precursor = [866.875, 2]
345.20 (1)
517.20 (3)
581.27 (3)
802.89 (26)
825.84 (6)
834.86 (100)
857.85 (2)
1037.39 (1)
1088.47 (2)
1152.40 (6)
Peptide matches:
- (+229.16)-DLSM(+15.99)SEEDQMM(+15.99)R | 0.45
- (+229.16)-DLSM(+15.99)SEEDQM(+15.99)MR | 0.45
Too few site-determining ions to place the modification firmly.
Observed mass: 1731.735 Da
Annotation, assuming the first: {"1152.40": "b8", "581.27": "y4", "517.20": "a3", "1037.39": "b7", "345.20": "b1"}

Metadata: The sample under study is from Homo sapiens. Conditions of this sample: run type: fraction series; strain: Jurkat; material: cells; health: T-cell acute lymphoblastic leukemia cell line; time: 4 hours; tmt channels: vehicle (DMSO) x3, ALV1 1 µM, ALV2 1 µM; fraction: 2. Digested with trypsin. The instrument was Orbitrap Fusion Lumos, and the fragmentation method was CID. MS2 resolution: low (0.5 m/z tolerance).